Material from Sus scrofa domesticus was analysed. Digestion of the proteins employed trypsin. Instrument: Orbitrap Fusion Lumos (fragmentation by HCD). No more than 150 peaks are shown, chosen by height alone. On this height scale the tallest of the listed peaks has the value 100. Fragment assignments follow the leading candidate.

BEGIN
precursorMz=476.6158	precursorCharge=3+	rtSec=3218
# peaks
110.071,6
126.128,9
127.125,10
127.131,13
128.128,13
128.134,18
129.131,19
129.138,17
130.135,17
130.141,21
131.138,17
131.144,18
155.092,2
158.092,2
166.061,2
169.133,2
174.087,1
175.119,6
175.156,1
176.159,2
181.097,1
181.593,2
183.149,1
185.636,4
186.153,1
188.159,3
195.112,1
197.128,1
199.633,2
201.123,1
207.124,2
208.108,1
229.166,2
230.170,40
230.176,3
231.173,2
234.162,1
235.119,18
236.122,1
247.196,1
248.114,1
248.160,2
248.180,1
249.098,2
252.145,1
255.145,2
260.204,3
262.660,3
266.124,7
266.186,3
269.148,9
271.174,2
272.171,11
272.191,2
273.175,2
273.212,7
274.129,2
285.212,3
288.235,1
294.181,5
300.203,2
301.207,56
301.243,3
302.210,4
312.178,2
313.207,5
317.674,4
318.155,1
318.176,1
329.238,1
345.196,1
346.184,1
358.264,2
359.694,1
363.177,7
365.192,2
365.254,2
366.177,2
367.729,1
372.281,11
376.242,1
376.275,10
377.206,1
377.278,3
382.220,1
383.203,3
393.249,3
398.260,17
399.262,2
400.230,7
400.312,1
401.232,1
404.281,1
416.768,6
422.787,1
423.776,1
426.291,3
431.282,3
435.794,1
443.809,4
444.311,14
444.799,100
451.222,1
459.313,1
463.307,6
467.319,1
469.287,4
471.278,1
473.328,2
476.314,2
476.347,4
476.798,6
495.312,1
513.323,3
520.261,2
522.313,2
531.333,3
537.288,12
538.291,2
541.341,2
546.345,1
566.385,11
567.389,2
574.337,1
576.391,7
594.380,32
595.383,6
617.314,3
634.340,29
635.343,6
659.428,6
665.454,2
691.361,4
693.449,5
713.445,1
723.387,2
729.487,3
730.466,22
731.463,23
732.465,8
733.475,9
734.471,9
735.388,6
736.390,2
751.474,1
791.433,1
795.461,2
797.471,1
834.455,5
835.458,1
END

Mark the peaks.
110.07: imm(H), 126.13: tag reporter, 127.13: tag reporter, 127.13: tag reporter, 128.13: tag reporter, 128.13: tag reporter, 129.13: tag reporter, 129.14: tag reporter, 130.14: tag reporter, 130.14: tag reporter, 131.14: tag reporter, 131.14: tag reporter, 158.09: y1-NH3, 175.12: y1, 230.17: cleaved tag, 231.17: cleaved tag isotope, 255.15: y2-NH3, 269.15: y4^2+, 272.17: y2, 273.18: y2 isotope, 273.21: a1, 294.18: int(PPV), 301.21: b1, 302.21: b1 isotope, 317.67: y5^2+, 318.18: y5^2+ isotope, 363.18: int(PHQ), 382.22: y3-H2O, 383.20: y3-NH3, 393.25: int(PPVV), 398.26: b2, 399.26: b2 isotope, 400.23: y3, 401.23: y3 isotope, 467.32: a3, 495.31: b3, 520.26: y4-NH3, 537.29: y4, 538.29: y4 isotope, 566.39: a4, 567.39: a4 isotope, 594.38: b4, 595.38: b4 isotope, 617.31: y5-NH3, 634.34: y5, 635.34: y5 isotope, 665.45: a5, 693.45: b5, 735.39: y6, 736.39: y6 isotope, 834.46: y7, 835.46: y7 isotope

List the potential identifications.
(+229.16)-APPVVTPHQPR
Reliability: 0.99
Competing matches: none found

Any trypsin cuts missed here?
No missed cleavages.

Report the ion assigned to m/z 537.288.
Peak m/z 537.288 -> y4: the last 4 residues (HQPR), charge 1+.

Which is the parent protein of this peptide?
Lipase maturation factor (LMF2, A0A8D0P5L5), residues 570 to 580; the same sequence is also encoded elsewhere (other genes: 1).